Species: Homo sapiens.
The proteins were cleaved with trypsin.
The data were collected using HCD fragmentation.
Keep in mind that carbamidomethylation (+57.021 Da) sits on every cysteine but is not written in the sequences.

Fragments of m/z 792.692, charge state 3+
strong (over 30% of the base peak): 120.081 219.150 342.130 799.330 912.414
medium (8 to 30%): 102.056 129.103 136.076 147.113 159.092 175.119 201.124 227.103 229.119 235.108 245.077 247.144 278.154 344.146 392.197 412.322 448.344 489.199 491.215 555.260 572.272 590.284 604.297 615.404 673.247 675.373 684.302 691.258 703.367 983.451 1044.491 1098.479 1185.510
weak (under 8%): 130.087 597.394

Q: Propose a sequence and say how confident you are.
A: VFLDDLPEDFSDALDEYNMK
Assignment confidence: almost certain
Competing matches: none found

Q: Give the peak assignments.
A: 147.113 [y1], 278.154 [y2], 392.197 [y3], 555.260 [y4], 684.302 [y5], 799.330 [y6], 912.414 [y7], 983.451 [y8], 1098.479 [y9], 1185.510 [y10], 247.144 [b2], 590.284 [b5], 703.367 [b6], 1044.491 [b9], 129.103 [y1-18], 130.087 [y1-17], 572.272 [b5-18], 219.150 [a2], 675.373 [a6], 201.124 [int LD-28], 227.103 [int PE], 229.119 [int LD], 235.108 [int FS], 245.077 [int ED], 342.130 [int PED], 344.146 [int LDD], 489.199 [int PEDF], 491.215 [int FLDD], 691.258 [int PEDFSD], 102.056 [immonium E], 120.081 [immonium F], 136.076 [immonium Y]

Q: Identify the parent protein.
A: Probable ATP-dependent RNA helicase DDX60 (DDX60, Q8IY21), residues 1512 to 1531.